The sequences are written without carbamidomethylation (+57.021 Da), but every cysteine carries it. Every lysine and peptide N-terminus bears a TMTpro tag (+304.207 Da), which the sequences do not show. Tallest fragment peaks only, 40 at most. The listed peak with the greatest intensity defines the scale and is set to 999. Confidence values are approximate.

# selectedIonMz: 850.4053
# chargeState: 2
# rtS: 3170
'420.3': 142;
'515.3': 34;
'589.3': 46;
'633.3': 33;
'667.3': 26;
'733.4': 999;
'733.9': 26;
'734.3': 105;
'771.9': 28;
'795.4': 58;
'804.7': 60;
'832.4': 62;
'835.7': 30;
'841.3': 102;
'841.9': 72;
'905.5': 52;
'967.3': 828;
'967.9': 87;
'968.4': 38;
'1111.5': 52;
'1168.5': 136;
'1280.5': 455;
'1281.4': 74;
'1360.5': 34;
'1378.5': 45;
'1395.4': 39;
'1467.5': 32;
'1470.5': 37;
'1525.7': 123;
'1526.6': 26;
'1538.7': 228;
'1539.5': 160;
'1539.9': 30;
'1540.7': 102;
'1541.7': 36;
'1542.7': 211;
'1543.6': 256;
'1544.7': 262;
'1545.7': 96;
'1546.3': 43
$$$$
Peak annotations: b1 420.3; y4-NH3 515.3; y5 589.3; b3 667.3; y7 733.4; b4 795.4; precursor-H2O++ 841.3; y9 905.5; b6 967.3; b8 1111.5; b9 1168.5; y12 1280.5; y12 13C 1281.4; b11-H2O 1360.5; b11 1378.5; b12 1525.7; b12 13C 1526.6
Peptide call: DSCQGDSGGPIFR, probability 0.99
Theoretical neutral mass: 1698.7956 Da
Matched intensity: 61%
Bonds covered: 8 of 12
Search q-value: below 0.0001
Source protein: Secreted trypsin-like serine protease (KY5_4673c, A0A291QDB6)
Species: Streptomyces formicae
Observed mass: 1698.796 Da

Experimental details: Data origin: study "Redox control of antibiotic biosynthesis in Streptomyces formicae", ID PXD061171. Organism of origin: Streptomyces formicae. Experimental condition: material: whole-cell biomass; medium: SFM agar; time: 5 days growth. Digestion of the proteins employed trypsin. For these measurements the instrument was Orbitrap Eclipse and fragmentation was done by CID. The fragment scans are low resolution (about ±0.5 m/z).